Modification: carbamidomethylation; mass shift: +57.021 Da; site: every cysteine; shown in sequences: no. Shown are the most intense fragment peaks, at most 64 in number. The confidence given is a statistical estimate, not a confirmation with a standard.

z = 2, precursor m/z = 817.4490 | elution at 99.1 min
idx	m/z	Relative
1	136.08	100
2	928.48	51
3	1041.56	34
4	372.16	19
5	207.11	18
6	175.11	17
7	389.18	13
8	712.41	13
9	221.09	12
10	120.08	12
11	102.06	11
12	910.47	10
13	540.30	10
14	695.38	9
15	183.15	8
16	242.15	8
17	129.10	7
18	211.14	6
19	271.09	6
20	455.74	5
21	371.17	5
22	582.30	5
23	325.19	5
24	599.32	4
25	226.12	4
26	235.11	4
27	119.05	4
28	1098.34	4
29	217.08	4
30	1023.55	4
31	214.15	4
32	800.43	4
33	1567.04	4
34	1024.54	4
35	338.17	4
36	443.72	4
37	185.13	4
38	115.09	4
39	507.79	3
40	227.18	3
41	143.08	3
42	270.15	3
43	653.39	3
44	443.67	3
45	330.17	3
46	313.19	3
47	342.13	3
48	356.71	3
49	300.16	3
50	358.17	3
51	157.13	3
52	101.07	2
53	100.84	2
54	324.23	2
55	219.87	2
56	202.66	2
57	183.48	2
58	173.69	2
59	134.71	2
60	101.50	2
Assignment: QLM(+15.99)PLLSEILAAYGV (0.99)
PTMs: oxidation on M3
Elemental formula: C75H124N16O22S
Calculated monoisotopic mass: 1632.8797 Da
Cleavages seen: 8 of 14
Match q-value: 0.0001
Order taken from the database: Q1-L2, P4-L5, S7-E8, L10-A12, G14-V15
Interpreted peaks: {"y2": 175.11, "y3": 338.17, "b2": 242.15, "b3": 389.18, "b5": 599.32, "b6": 712.41, "b8": 928.48, "b9": 1041.56, "b3-64": 325.19, "b3-18": 371.17, "b3-17": 372.16, "b5-17": 582.30, "b6-17": 695.38, "b8-18": 910.47, "b9-18": 1023.55, "b9-17": 1024.54, "a1": 101.07, "a2": 214.15, "internal AA-28": 115.09, "internal AA": 143.08, "internal LA-28": 157.13, "internal PL-28": 183.15, "internal LA": 185.13, "internal AY-28": 207.11, "internal PL": 211.14, "internal SE": 217.08, "internal YG": 221.09, "internal LL": 227.18, "internal AY": 235.11, "internal PLL": 324.23, "internal LSE": 330.17, "internal PLLSE": 540.30, "internal PLLSEI": 653.39, "E immonium": 102.06, "Y immonium": 136.08}

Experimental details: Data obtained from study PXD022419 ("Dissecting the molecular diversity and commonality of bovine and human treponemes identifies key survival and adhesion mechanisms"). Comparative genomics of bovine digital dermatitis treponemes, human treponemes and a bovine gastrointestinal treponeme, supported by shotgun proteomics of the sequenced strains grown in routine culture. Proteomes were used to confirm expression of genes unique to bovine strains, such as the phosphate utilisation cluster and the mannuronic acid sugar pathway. Sample conditions: material: cell pellet. Digestion protease: trypsin. Instrument of acquisition: Q Exactive.